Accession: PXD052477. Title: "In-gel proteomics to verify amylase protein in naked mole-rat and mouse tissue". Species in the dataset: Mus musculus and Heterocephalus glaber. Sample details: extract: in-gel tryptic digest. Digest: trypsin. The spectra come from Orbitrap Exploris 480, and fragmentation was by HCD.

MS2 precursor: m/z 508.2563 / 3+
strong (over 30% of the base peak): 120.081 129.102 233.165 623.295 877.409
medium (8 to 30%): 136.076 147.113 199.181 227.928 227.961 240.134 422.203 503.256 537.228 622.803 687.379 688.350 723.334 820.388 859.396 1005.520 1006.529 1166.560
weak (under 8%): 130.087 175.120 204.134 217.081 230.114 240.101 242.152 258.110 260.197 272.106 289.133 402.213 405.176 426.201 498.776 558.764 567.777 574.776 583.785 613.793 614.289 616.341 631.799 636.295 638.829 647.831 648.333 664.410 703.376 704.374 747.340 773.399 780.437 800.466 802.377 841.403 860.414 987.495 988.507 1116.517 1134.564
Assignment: FLQEKGPSVDW(diox)GK
Confidence: 0.90
Elemental formula: C69H103N17O22; Monoisotopic mass: 1521.7464 Da; Precursor mass error: +0.5 ppm; Intensity explained: 65%; Bonds covered: 12 of 12; Stretches of unproven order: none
Fragment annotation: 120.081 = immonium F; 129.102 = y1-18; 130.087 = y1-17; 147.113 = y1; 204.134 = y2; 230.114 = internal-QE-28; 233.165 = a2; 242.152 = internal-LQ; 258.110 = internal-QE; 405.176 = y3-17; 422.203 = y3; 503.256 = y9^2; 537.228 = y4; 558.764 = y10-18^2; 567.777 = y10^2; 622.803 = y11-18^2; 623.295 = y11-17^2; 631.799 = y11^2; 636.295 = y5; 688.350 = y12^2; 703.376 = b6; 723.334 = y6; 802.377 = y7-18; 820.388 = y7; 859.396 = y8-18; 877.409 = y8; 987.495 = y9-18; 988.507 = y9-18+i; 1116.517 = y10-18; 1134.564 = y10